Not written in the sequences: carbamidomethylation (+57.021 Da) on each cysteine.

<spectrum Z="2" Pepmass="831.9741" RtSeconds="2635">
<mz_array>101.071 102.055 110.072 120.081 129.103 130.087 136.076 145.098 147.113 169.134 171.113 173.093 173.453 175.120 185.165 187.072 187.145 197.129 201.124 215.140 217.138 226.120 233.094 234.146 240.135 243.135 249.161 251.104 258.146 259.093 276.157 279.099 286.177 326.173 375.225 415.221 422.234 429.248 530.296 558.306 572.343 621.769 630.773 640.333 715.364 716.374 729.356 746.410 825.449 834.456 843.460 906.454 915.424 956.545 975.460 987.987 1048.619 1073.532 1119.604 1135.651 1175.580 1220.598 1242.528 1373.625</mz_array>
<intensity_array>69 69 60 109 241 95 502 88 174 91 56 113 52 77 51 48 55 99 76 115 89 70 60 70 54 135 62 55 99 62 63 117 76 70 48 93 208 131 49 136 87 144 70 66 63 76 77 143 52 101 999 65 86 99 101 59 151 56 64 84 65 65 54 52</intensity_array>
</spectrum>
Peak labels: 147.113 y1 +K, 276.157 y2 +E, 375.225 y3 +V, 1048.619 y9, 1135.651 y10 +S, 173.093 b2 +TA, 286.177 b3 +L, 415.221 b4 +E, 129.103 y1-H2O, 130.087 y1-NH3, 258.146 y2-H2O, 145.098 a2, 101.071 Imm-Q, 102.055 Imm-E, 110.072 Imm-H
Peptide: TALELSPVHQVLVEK - 99%
Modified residues: none; Formula: C75H127N19O23; Calculated monoisotopic mass: 1661.9352 Da; Precursor mass error: -0.9 ppm; Explained intensity: 22%; Backbone bonds with an ion: 8 of 14; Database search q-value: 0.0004; Stretches of unproven order: T1-A2, P7-L12

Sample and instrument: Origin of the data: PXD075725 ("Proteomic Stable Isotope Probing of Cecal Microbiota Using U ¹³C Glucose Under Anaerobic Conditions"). Conditions of this sample: organism: mouse cecal microbiota; treatment: 100% U-13C glucose labelling; medium: deoxygenated M9 medium with 0.3 g/L sodium thioglycolate; setting: anaerobic incubation. The peptides result from digestion with trypsin. The spectra come from Orbitrap Fusion Lumos, and fragmentation was by HCD.